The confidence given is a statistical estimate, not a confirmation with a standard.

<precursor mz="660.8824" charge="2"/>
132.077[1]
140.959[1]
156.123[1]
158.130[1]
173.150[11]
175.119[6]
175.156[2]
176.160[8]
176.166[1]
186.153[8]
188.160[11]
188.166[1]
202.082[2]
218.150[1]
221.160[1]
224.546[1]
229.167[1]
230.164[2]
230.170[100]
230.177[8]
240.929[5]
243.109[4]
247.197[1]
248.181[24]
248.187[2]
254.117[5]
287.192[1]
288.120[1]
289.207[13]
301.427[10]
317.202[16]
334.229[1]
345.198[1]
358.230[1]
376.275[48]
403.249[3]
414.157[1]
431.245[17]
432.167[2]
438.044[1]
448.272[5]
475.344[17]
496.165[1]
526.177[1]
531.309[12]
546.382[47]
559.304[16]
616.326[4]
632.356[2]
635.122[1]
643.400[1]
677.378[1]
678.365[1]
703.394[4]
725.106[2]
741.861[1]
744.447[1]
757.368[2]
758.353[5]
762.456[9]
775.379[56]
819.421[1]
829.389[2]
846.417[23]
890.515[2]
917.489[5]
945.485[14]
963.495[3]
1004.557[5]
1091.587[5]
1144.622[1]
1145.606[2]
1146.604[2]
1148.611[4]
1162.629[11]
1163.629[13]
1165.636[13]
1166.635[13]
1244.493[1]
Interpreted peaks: 376.275 y1 +K[TMT6plex] | 475.344 y2 +V | 546.382 y3 +A | 762.456 y5 +TD | 890.515 y6 +Q | 1004.557 y7 +N | 317.202 b1 +[TMT6plex]-S | 431.245 b2 +N | 559.304 b3 +Q | 775.379 b5 +TD | 846.417 b6 +A | 945.485 b7 +V | 643.400 y4-H2O | 744.447 y5-H2O | 757.368 b5-H2O | 758.353 b5-NH3 | 829.389 b6-NH3 | 289.207 a1 | 403.249 a2 | 531.309 a3 | 917.489 a7 | 243.109 internal NQ | 288.120 internal TDA | 230.170 intact tag
Call: [TMT6plex]-SNQTDAVK[TMT6plex] - 99%
Modified residues: a TMT 6/10/11-plex tag on the N-terminus and a TMT 6/10/11-plex tag on K8
Molecular formula: C50[13C]8H99N13[15N]2O19
Calculated monoisotopic mass: 1319.7451 Da
Precursor error: +3.9 ppm
Bonds covered: 6 of 7
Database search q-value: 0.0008
Taxon: Mus musculus
Order not fixed by the main ion series: T4-D5

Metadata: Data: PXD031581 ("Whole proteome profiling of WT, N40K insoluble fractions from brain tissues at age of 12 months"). The sample analysed here came from Mus musculus. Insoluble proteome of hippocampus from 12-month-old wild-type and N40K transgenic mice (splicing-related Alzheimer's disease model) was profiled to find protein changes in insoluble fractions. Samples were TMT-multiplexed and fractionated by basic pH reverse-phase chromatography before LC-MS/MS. Sample details: run type: fraction series; material: hippocampus; time: 12 months of age; extract: RIPA-insoluble fraction (8 M urea, 2% SDS); tmt mix: wild type and N40K transgenic; fraction: 32. Proteins were proteolysed with trypsin. For these measurements the instrument was Q Exactive HF and fragmentation was done by HCD.